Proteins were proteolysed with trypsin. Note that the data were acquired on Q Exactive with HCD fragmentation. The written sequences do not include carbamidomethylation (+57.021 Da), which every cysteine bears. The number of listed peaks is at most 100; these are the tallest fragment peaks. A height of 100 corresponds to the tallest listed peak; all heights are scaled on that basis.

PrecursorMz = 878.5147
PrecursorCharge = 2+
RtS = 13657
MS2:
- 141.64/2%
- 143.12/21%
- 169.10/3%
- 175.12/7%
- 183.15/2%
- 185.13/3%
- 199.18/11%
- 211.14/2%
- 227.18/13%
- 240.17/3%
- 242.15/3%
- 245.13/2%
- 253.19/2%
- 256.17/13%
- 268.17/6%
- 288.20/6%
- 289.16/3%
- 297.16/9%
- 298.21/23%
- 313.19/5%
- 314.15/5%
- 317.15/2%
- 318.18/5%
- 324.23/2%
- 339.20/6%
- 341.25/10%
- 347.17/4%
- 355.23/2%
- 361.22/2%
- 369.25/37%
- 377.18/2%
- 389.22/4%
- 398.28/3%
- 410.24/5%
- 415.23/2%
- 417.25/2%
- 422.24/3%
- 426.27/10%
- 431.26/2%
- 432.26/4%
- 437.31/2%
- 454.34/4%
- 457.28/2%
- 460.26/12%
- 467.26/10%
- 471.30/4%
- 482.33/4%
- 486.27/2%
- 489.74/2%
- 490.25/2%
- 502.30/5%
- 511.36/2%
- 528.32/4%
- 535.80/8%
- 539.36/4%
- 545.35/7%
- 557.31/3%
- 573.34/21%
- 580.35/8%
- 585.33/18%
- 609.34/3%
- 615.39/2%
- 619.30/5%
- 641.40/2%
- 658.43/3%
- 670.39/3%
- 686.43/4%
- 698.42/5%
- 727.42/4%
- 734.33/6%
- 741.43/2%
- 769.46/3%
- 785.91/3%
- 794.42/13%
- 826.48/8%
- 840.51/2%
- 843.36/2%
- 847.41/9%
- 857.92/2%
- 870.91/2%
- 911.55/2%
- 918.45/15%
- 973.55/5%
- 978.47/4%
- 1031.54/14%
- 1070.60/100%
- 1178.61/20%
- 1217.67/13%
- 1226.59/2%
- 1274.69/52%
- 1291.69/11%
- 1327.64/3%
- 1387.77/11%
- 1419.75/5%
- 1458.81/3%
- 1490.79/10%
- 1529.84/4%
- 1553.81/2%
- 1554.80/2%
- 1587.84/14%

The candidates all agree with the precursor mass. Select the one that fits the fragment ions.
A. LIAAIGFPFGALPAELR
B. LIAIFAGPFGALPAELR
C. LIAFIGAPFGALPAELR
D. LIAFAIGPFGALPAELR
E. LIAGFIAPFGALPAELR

A = LIAAIGFPFGALPAELR. Matching b and y ions: 22 for A, 15 for B, 16 for C, 15 for D and 18 for E.

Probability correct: 99%
Explained peaks:
  169.10 PA internal
  175.12 y1+
  183.15 LP-CO internal
  185.13 IA internal
  199.18 a2+
  211.14 LP internal
  227.18 b2+
  242.15 AIG internal
  245.13 FP internal
  256.17 IAA internal
  288.20 y2+
  298.21 b3+
  313.19 AAIG internal
  318.18 IGF internal
  339.20 GALP internal
  341.25 a4+
  369.25 b4+
  389.22 AIGF internal
  415.23 IGFP internal
  417.25 y3+
  454.34 a5+
  482.33 b5+
  486.27 PFGAL internal
  511.36 a6+
  535.80 y10++
  539.36 b6+
  585.33 y5+
  609.34 y11++
  658.43 a7+
  686.43 b7+
  698.42 y6+
  769.46 y7+
  826.48 y8+
  973.55 y9+
  1070.60 y10+
  1217.67 y11+
  1274.69 y12+
  1387.77 y13+
  1458.81 y14+
  1529.84 y15+